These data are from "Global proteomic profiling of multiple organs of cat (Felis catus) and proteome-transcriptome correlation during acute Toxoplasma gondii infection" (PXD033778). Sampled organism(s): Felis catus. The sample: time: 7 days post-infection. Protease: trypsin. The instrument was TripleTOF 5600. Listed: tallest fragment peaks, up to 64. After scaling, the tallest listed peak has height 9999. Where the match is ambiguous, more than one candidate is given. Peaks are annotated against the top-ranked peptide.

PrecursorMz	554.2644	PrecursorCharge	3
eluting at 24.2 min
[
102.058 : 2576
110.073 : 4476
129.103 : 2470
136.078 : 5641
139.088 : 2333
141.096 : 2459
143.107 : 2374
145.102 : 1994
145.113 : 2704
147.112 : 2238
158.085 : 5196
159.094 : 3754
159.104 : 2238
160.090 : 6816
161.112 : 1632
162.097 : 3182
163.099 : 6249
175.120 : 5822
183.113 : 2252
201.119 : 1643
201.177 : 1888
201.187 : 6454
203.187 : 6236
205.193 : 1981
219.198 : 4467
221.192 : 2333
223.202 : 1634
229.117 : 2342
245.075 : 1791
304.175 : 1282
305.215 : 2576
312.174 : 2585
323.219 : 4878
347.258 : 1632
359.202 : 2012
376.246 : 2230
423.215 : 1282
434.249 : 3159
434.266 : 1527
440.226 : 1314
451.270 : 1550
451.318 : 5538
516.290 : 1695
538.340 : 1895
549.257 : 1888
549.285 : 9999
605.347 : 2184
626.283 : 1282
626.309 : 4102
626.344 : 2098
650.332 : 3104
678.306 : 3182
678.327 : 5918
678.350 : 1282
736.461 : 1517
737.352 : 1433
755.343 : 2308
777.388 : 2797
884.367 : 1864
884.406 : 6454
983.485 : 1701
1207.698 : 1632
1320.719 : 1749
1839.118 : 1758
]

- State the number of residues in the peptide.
  Residues: 10.

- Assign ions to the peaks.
  - 175.120: y1 +R
- 312.174: y2 +H
- 626.309: y4 +WQ
- 755.343: y5 +E
- 884.406: y6 +E
- 983.485: y7 +V
- 434.249: b1 +(itraq8)-E
- 549.285: b2 +D
- 678.327: b3 +E
- 777.388: b4 +V
- 423.215: y3-NH3
- 737.352: y5-H2O
- 650.332: a3
- 110.073: imm H
- 159.094: imm W
- 305.215: intact tag

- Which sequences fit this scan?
  * (itraq8)-EDEVEEWQHR: high

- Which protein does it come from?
  FERM domain-containing protein (EZR, A0ABI7YAY9), residues 439 to 448.

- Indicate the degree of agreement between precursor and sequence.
  The m/z calculates to 554.2671, so the error is -4.9 ppm.